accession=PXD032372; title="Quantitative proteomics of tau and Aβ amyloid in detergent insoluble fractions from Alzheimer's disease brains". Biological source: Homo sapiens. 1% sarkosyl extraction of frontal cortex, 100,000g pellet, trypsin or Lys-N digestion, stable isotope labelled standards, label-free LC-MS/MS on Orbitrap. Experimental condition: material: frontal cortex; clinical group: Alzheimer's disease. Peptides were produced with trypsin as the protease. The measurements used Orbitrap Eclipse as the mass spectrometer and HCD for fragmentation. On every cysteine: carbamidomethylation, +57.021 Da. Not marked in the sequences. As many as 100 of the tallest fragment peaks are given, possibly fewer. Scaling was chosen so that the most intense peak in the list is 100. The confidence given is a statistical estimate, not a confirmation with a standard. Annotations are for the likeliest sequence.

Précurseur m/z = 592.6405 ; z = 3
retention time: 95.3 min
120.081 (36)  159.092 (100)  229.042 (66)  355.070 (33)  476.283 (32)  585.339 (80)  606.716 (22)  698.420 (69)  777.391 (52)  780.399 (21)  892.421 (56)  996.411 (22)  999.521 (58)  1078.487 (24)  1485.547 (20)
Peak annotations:
476.283 y4+
777.391 y6+ +WD
892.421 y7+ +D
1078.487 y8+ +W
585.339 b5+
698.420 b6+ +I
999.521 b8+ +WD
159.092 Imm-W
Ranked matches:
1. RLSVEIWDWDLTSR: highly likely
Mass error: -0.3 ppm
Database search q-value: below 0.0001
Protein match: Protein kinase C beta type (PRKCB, P05771)
Location: 239-252
Protein's organism: Homo sapiens
Measured neutral mass: 1774.900 Da
Stretches of unproven order: R1-E5, W9-D10, L11-R14